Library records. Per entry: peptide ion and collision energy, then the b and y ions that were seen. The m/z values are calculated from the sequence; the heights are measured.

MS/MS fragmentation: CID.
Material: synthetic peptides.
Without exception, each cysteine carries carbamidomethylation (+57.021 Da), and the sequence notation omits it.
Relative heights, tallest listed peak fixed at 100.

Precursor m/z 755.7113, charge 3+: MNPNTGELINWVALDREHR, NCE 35
246.0907 4 b2
299.1644 1 y4^2
312.1779 1 y2
343.1435 1 b3
356.6779 1 y5^2
413.2199 1 y6^2
441.2205 1 y3
448.7385 1 y7^2
457.1864 1 b4
498.2727 1 y8^2
558.2341 2 b5
591.3123 1 y9^2
597.3216 1 y4
615.2555 1 b6
648.3338 2 y10^2
704.8759 3 y11^2
712.3485 9 y5
744.2981 10 b7
825.9391 3 y13^2
854.4499 14 y14^2
857.3822 1 b8
896.4697 1 y7
904.9738 7 y15^2
912.9567 1 b16^2
970.4662 1 b9
977.4780 1 b17^2
995.5381 1 y8
1010.5216 100 y17^2
1046.0074 1 b18^2
1067.5431 5 y18^2
1084.5092 1 b10
1181.6174 1 y9
1668.8051 1 b15

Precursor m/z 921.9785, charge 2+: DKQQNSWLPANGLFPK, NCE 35
372.1878 3 b3
391.2340 6 y3
422.2398 1 y8^2
478.7818 1 y9^2
500.2463 3 b4
500.7460 3 b8^2
504.3181 2 y4
549.2723 1 b9^2
561.3395 19 y5
614.2892 4 b5
615.3375 3 y11^2
670.3231 1 b12^2
672.3589 1 y12^2
675.3824 5 y6
701.3213 3 b6
736.3882 2 y13^2
746.4196 3 y7
800.3994 8 b14^2
800.4175 8 y14^2
843.4723 100 y8
848.9257 4 b15^2
887.4006 14 b7
956.5564 28 y9
1000.4847 43 b8
1097.5375 3 b9
1142.6357 17 y10
1168.5746 7 b10
1229.6677 13 y11
1282.6174 4 b11
1339.6389 2 b12
1343.7107 8 y12
1452.7230 6 b13
1471.7692 5 y13
1599.7914 16 b14
1599.8278 16 y14
1696.8442 1 b15

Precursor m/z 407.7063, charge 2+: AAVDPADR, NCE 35
143.0815 21 b2
175.1190 20 y1
229.6215 14 y4^2
242.1499 34 b3
287.1350 5 y5^2
290.1459 4 y2
336.6692 97 y6^2
357.1768 69 b4
361.1830 13 y3
372.1878 43 y7^2
454.2296 12 b5
458.2358 82 y4
525.2667 24 b6
573.2627 100 y5
640.2937 5 b7
672.3311 80 y6
743.3682 2 y7

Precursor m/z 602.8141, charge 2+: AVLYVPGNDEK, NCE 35
171.1128 1 b2
276.1554 1 y2
284.1969 9 b3
391.1823 1 y3
447.2602 19 b4
461.2193 1 y8^2
505.2253 4 y4
517.7613 39 y9^2
546.3286 70 b5
562.2467 2 y5
567.2955 2 y10^2
643.3813 2 b6
659.2995 100 y6
700.4028 1 b7
758.3679 30 y7
814.4457 1 b8
921.4312 25 y8
929.4727 2 b9
1034.5153 10 y9
1058.5153 1 b10

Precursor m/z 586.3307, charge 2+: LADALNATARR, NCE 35
175.1190 3 y1
185.1284 1 b2
287.6746 1 y5^2
300.1554 6 b3
331.2201 1 y2
344.6961 3 y6^2
371.1925 4 b4
401.2381 2 y7^2
402.2572 1 y3
436.7567 100 y8^2
484.2766 2 b5
494.2701 10 y9^2
499.2749 1 b10^2
503.3049 2 y4
529.7887 3 y10^2
574.3420 3 y5
598.3195 1 b6
669.3566 1 b7
688.3849 3 y6
770.4043 1 b8
801.4689 1 y7
841.4414 1 b9
872.5061 1 y8
987.5330 1 y9
997.5425 10 b10
1058.5702 1 y10

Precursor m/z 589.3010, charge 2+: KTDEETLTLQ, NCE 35
230.1499 1 b2
260.1605 21 y2
302.1347 1 b5^2
345.1768 1 b3
361.2082 15 y3
409.2005 1 b7^2
474.2195 12 b4
474.2922 12 y4
516.2664 11 b9^2
575.3399 10 y5
603.2620 9 b5
704.3098 14 b6
704.3825 14 y6
817.3938 47 b7
833.4251 2 y7
918.4415 53 b8
948.4520 1 y8
1031.5255 100 b9
1049.4998 2 y9

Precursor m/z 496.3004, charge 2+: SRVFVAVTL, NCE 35
233.1496 59 y2
244.1404 1 b2
245.6423 1 b4^2
295.1765 1 b5^2
332.2180 8 y3
343.2088 1 b3
380.2292 7 b7^2
403.2551 8 y4
430.7531 100 b8^2
452.7844 2 y8^2
490.2773 2 b4
502.3235 1 y5
589.3456 12 b5
649.3920 1 y6
660.3828 14 b6
748.4603 1 y7
759.4512 94 b7
860.4988 18 b8